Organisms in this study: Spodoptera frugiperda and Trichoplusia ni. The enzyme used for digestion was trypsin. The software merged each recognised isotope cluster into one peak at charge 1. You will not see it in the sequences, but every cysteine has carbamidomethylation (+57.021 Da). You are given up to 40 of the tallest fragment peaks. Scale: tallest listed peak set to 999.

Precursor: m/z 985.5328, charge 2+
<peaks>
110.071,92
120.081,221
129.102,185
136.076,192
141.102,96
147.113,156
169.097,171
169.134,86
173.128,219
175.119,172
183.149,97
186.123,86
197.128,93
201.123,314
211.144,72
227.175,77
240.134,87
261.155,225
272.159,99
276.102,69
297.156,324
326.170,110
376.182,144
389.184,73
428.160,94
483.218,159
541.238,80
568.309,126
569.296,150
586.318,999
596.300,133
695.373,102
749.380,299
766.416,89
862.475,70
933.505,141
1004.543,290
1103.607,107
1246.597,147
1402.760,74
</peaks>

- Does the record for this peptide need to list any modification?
  Negative.

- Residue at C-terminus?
  The residue is lysine (K).

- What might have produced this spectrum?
  TVAPAQGELVAALYPLDNK
Confidence in the match: 99%

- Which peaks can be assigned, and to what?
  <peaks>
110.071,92 unknown
120.081,221 unknown
129.102,185 y1-H2O
136.076,192 Imm-Y
141.102,96 AP-CO internal
147.113,156 y1
169.097,171 AP internal
169.134,86 unknown
173.128,219 a2
175.119,172 unknown
183.149,97 PL-CO internal
186.123,86 unknown
197.128,93 unknown
201.123,314 b2
211.144,72 PL internal
227.175,77 unknown
240.134,87 APA internal
261.155,225 y2
272.159,99 b3
276.102,69 unknown
297.156,324 PAQ internal
326.170,110 PLD internal
376.182,144 y3
389.184,73 unknown
428.160,94 unknown
483.218,159 PAQGE internal
541.238,80 unknown
568.309,126 b6
569.296,150 y5-NH3
586.318,999 y5
596.300,133 PAQGEL internal
695.373,102 unknown
749.380,299 y6
766.416,89 unknown
862.475,70 y7
933.505,141 y8
1004.543,290 y9
1103.607,107 y10
1246.597,147 unknown
1402.760,74 y13
</peaks>